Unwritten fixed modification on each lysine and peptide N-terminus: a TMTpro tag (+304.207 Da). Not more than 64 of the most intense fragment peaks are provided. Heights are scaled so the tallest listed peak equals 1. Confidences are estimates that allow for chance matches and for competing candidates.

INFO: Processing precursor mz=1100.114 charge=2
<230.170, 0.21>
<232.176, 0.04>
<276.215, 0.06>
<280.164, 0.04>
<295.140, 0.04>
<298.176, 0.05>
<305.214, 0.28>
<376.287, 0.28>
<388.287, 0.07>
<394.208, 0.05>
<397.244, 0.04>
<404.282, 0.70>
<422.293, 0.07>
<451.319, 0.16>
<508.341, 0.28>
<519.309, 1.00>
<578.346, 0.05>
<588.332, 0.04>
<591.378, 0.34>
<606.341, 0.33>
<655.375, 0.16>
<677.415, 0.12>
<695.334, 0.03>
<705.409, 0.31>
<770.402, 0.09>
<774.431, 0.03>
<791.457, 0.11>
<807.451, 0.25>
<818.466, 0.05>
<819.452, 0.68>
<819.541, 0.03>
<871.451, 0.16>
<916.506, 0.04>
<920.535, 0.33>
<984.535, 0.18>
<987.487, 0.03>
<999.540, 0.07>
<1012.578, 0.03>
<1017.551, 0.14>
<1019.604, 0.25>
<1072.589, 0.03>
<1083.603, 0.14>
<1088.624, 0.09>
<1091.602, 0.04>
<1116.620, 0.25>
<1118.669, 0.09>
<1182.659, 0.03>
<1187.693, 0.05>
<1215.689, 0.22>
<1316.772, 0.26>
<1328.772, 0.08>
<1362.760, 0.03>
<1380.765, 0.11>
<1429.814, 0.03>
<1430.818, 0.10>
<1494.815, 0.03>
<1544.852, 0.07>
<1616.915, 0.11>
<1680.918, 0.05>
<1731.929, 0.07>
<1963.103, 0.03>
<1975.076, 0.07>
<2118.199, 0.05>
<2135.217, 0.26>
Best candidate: VN(+0.98)SVNPTVVLTDM(+15.99)GK (prob. 99%)
Molecular formula: C83[13C]14H165N19[15N]4O31S
Calculated monoisotopic mass: 2198.2114 Da
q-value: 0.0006
Protein's organism: Mus musculus
Measured neutral mass: 2198.213 Da
Order not fixed by the main ion series: none
Identified fragments: 451.319 [y(1)] | 508.341 [y(2)] | 655.375 [y(3)] | 770.402 [y(4)] | 871.451 [y(5)] | 984.535 [y(6)] | 1083.603 [y(7)] | 1182.659 [y(8)] | 1380.765 [y(10)] | 1494.815 [y(11)] | 1680.918 [y(13)] | 404.282 [b(1)] | 519.309 [b(2)] | 606.341 [b(3)] | 705.409 [b(4)] | 819.452 [b(5)] | 916.506 [b(6)] | 1017.551 [b(7)] | 1116.620 [b(8)] | 1215.689 [b(9)] | 1328.772 [b(10)] | 1429.814 [b(11)] | 1544.852 [b(12)] | 591.378 [y(3)-CH4SO] | 807.451 [y(5)-CH4SO] | 920.535 [y(6)-CH4SO] | 1019.604 [y(7)-CH4SO] | 1118.669 [y(8)-CH4SO] | 1316.772 [y(10)-CH4SO] | 1362.760 [y(10)-H2O] | 1430.818 [y(11)-CH4SO] | 1616.915 [y(13)-CH4SO] | 588.332 [b(3)-H2O] | 999.540 [b(7)-H2O] | 376.287 [a(1)] | 578.346 [a(3)] | 677.415 [a(4)] | 791.457 [a(5)] | 1088.624 [a(8)] | 1187.693 [a(9)] | 1091.602 [precursor-NH3^2+] | 280.164 [int PTV-H2O] | 298.176 [int PTV] | 397.244 [int PTVV] | 305.214 [intact tag]

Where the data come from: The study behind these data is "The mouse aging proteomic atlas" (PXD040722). The biological material was derived from Mus musculus. Recorded for this sample: strain: C57BL/6J; genotype: wild type; mixed in run: ages 6, 15, 24 and 30 months. The sample was digested using trypsin. Which instrument? Orbitrap Fusion Lumos.